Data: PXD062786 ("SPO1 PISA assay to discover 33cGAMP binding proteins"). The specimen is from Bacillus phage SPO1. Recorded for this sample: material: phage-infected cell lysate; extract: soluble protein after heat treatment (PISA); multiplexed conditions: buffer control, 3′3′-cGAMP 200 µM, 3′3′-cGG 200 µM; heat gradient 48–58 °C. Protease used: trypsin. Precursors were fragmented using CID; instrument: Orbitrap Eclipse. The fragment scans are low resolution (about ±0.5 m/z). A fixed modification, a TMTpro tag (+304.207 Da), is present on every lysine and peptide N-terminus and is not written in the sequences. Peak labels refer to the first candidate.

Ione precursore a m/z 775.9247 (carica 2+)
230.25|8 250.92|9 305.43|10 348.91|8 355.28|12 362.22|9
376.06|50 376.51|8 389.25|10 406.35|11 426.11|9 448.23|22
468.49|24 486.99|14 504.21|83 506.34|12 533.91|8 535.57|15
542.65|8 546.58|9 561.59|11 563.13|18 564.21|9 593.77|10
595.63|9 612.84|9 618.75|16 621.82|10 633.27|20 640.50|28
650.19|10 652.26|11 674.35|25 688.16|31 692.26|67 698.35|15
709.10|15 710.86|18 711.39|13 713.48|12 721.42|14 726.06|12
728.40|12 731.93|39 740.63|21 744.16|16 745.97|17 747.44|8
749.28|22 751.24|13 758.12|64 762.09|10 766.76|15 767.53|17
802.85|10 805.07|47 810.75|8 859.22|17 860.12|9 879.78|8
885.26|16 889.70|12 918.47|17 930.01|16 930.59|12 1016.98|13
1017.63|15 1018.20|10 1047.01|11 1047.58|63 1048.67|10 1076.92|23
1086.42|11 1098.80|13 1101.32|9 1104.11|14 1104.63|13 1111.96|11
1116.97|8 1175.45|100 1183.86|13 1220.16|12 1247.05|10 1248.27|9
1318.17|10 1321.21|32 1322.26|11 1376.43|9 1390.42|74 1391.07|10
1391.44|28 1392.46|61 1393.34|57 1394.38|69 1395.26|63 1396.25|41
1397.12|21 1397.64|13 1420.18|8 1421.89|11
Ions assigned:
b1	376.06
y4	504.21
a3	506.34
y5	633.27
b5-H2O	674.35
b5	692.26
prec-H2O²⁺	766.76
y7	859.22
y7 iso1	860.12
b7	918.47
b8	1047.58
b8 iso1	1048.67
y10-H2O	1086.42
y10	1104.63
y11	1175.45
b11	1376.43
Peptide candidates:
  AASSAILENSQR, probability 0.99
Elemental formula: C58[13C]7H112N18[15N]2O23 | Monoisotopic mass: 1549.8385 Da | Explained intensity: 26% | Backbone bonds with an ion: 6 of 11 | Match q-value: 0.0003 | Measured neutral mass: 1549.835 Da | Residues the ladder does not order: S3-A5, N9-Q11